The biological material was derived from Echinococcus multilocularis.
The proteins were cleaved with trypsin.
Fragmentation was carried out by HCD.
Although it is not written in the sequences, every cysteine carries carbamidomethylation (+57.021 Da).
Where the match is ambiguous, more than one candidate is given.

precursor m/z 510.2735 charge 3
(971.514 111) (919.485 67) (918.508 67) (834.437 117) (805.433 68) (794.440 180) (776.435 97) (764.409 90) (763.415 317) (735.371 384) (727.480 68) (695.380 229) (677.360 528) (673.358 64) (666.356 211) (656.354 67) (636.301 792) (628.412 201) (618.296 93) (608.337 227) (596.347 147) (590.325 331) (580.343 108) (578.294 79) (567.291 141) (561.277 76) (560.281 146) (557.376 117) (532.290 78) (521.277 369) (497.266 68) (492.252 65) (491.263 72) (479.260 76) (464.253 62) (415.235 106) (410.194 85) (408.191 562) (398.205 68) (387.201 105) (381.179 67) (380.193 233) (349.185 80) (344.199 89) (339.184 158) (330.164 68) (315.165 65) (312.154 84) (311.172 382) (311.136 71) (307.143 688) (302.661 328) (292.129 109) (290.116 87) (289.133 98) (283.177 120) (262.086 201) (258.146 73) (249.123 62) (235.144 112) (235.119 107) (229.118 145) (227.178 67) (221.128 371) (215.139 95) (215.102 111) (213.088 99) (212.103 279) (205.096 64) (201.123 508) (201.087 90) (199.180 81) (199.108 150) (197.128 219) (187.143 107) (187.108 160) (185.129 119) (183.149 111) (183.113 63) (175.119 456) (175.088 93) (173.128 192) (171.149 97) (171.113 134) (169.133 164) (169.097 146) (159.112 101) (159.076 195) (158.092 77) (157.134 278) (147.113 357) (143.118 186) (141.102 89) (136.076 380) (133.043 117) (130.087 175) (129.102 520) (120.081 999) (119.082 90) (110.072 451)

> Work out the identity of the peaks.
129.102 -> y1-H2O; 130.087 -> y1-NH3; 133.043 -> immonium C(cam); 147.113 -> y1; 169.133 -> a2; 197.128 -> b2; 289.133 -> y2-H2O; 290.116 -> y2-NH3; 307.143 -> y2; 311.172 -> int(PNV); 312.154 -> int(DLT-H2O); 330.164 -> int(DLT); 398.205 -> int(PNVS); 408.191 -> y3; 491.263 -> b5-H2O; 521.277 -> y4; 580.343 -> a6; 590.325 -> b6-H2O; 608.337 -> b6; 618.296 -> y5-H2O; 636.301 -> y5; 677.360 -> b7-H2O; 735.371 -> y6; 776.435 -> b8-H2O; 794.440 -> b8; 834.437 -> y7

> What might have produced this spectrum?
VPTPNVSVVDLTCK
Posterior probability: 0.99
Other possibilities: none

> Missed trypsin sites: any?
None present.

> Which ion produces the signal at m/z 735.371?
m/z 735.371 is due to y6, that is, the last 6 residues (VDLTCK), charge 1+.

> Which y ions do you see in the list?
y1, y2, y3, y4, y5, y6 and y7.

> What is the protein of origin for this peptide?
Glyceraldehyde-3-phosphate dehydrogenase (Q27652), residues 234 to 247 (other genes whose proteins hold it: 1).